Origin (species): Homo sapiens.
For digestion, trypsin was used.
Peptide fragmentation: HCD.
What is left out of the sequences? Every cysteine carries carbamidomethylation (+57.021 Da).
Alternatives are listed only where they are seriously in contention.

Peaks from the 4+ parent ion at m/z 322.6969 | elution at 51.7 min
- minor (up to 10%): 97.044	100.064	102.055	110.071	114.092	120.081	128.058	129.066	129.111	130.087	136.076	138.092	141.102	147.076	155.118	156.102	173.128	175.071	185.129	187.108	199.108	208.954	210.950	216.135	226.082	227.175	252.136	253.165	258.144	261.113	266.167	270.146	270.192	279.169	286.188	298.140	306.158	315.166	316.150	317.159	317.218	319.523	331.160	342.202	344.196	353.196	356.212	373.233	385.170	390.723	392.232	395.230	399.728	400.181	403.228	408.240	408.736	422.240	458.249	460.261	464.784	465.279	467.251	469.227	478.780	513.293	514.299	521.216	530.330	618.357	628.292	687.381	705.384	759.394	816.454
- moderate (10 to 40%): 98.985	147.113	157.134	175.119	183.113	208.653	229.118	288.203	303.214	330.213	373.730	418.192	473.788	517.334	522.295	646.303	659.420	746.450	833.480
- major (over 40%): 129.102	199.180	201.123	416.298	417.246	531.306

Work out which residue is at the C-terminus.
It is lysine (K).

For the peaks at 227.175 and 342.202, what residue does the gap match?
The interval measures 115.027 and matches aspartate (D), residue mass 115.027.

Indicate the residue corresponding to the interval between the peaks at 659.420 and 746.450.
It works out to 87.030, which fits serine (S) (residue mass 87.032).

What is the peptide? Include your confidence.
  LIDLSSKDIRK	confident

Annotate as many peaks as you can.
129.10	y1-H2O
130.09	y1-NH3
147.08	internal-SS-CO
147.11	y1
173.13	internal-LS-CO
175.07	internal-SS
183.11	internal-LS-H2O
199.18	a2
201.12	internal-LS
208.65	y3++
216.14	internal-SK
227.18	b2
229.12	internal-ID
266.17	y4++
270.19	internal-IR
286.19	y2-NH3
298.14	internal-DLS-H2O
303.21	y2
316.15	internal-DLS
330.21	y5++
331.16	internal-SKD
342.20	b3
373.73	y6++
392.23	y10+++
408.24	y7-H2O++
408.74	y7-NH3++
416.30	y3
417.25	y7++
418.19	internal-SSKD
464.78	y8-H2O++
465.28	y8-NH3++
473.79	y8++
514.30	y4-NH3
522.30	y9-H2O++
531.31	y9++
659.42	y5
746.45	y6
816.45	y7-NH3
833.48	y7

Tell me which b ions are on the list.
b2 and b3.

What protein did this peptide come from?
CWF19-like protein 2 (CWF19L2, Q2TBE0), residues 802 to 812.